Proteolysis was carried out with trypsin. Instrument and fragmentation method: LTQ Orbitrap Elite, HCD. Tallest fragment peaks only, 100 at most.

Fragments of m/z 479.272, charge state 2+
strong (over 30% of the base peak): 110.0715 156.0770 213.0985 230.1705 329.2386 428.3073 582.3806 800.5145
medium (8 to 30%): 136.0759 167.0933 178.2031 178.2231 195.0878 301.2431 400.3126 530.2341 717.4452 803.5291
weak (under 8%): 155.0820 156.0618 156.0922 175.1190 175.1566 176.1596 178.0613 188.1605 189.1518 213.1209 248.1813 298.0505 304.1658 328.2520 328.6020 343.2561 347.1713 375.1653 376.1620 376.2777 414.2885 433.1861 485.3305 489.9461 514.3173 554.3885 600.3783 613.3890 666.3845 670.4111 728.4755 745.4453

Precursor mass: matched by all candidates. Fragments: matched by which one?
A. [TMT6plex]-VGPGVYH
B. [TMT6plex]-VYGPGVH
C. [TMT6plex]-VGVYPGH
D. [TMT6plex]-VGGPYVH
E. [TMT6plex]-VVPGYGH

Result: E, [TMT6plex]-VVPGYGH.

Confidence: 0.99
Annotated peaks: 110.0715 -> immonium H, 136.0759 -> immonium Y, 155.0820 -> internal PG, 156.0770 -> y1, 195.0878 -> y2-H2O, 213.0985 -> y2, 230.1705 -> whole tag, 301.2431 -> a1, 329.2386 -> b1, 375.1653 -> internal PGYG, 376.1620 -> y3, 400.3126 -> a2, 428.3073 -> b2, 433.1861 -> y4, 530.2341 -> y5, 554.3885 -> a4, 582.3806 -> b4, 717.4452 -> a5, 745.4453 -> b5